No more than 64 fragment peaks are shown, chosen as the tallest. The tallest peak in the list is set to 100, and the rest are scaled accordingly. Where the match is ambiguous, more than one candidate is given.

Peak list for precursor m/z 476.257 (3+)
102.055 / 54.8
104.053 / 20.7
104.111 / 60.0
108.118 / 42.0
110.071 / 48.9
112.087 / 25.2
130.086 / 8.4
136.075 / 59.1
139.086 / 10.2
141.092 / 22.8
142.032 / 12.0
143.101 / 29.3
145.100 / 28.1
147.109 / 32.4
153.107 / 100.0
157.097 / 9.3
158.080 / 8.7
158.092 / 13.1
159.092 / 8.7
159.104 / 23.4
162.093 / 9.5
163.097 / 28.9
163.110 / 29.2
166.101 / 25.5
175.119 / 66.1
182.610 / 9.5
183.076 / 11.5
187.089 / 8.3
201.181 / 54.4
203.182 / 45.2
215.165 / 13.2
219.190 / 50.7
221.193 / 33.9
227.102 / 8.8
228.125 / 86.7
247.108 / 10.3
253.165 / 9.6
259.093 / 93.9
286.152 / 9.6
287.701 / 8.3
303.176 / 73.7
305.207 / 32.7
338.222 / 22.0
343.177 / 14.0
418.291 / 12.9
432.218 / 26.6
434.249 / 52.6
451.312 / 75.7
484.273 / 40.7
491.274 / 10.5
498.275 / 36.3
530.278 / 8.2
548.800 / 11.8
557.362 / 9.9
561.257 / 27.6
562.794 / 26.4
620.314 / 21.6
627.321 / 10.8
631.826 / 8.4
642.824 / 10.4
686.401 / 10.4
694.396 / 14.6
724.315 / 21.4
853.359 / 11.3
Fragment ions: imm(E) 102.055 | imm(R-NH3) 112.087 | imm(Y) 136.075 | y_1-NH3 158.092 | y_1 175.119 | y_2-NH3 286.152 | b_2++ 287.701 | y_2 303.176 | b_1 418.291 | y_3 432.218 | b_5++ 498.275 | b_2-NH3 557.362 | y_4 561.257 | b_6++ 562.794 | b_3-NH3 686.401 | y_5 724.315 | y_6 853.359
Best candidate: [+304.2054]-LREYEEQR
Certainty: confident
Alternative assignments: none
Chemical formula: C54[13C]7H99N18[15N]O20 | Monoisotopic mass: 1425.7519 Da | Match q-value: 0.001 | Organism: Trichinella pseudospiralis | Precursor neutral mass: 1425.749 Da | Residues whose order the peaks leave open: none

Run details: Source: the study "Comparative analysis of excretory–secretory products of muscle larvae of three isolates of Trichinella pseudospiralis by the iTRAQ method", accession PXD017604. This sample is of Trichinella pseudospiralis origin. Sample conditions: material: excretory-secretory products of muscle larvae; time: muscle larva stage; isolates mixed: USA, Australia, Russia (2 channels each). Proteolysis was carried out with trypsin. What were the spectra measured on? Q Exactive.